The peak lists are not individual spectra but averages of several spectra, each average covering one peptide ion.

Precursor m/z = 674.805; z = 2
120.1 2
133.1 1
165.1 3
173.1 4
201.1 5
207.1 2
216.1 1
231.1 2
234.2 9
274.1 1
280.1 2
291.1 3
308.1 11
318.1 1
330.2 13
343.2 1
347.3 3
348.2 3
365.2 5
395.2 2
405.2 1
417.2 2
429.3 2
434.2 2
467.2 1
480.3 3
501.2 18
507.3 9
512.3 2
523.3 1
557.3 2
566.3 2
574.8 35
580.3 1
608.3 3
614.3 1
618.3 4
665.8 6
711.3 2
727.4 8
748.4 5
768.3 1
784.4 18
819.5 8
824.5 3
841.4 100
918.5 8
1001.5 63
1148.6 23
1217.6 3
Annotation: 234.2 is y2 +SK; 347.3 is y3 +I; 507.3 is y4 +C[Carbamidomethyl]; 727.4 is y6 +GY; 784.4 is y7 +G; 841.4 is y8 +G; 1001.5 is y9 +C[Carbamidomethyl]; 501.2 is y9 2+; 1148.6 is y10 +F; 574.8 is y10 2+; 618.3 is y11 2+ +S; 201.1 is b2 +LS; 348.2 is b3 +F; 1217.6 is y11-H2O; 173.1 is a2; 480.3 is a4; 330.2 is b3-H2O or y3-NH3; 665.8 is precursor-H2O 2+; 120.1 is imm F
Sequence: LSFC[Carbamidomethyl]GGGYC[Carbamidomethyl]ISK [0.99]
Mods: carbamidomethylation on C4 and carbamidomethylation on C9
Elemental formula: C58H89N15O18S2
Calculated mass: 1347.5951 Da
Intensity explained: 80%
Bond coverage: 9 of 11
Source protein: Retinol dehydrogenase 16 (Rdh16, P50170)
Protein positions: 169-180
Order not shown by the fragments: G7-Y8, S11-K12

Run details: Organism: Rattus norvegicus. Fragmented by CID. Fragment masses are of low resolution, good to about 0.5 m/z.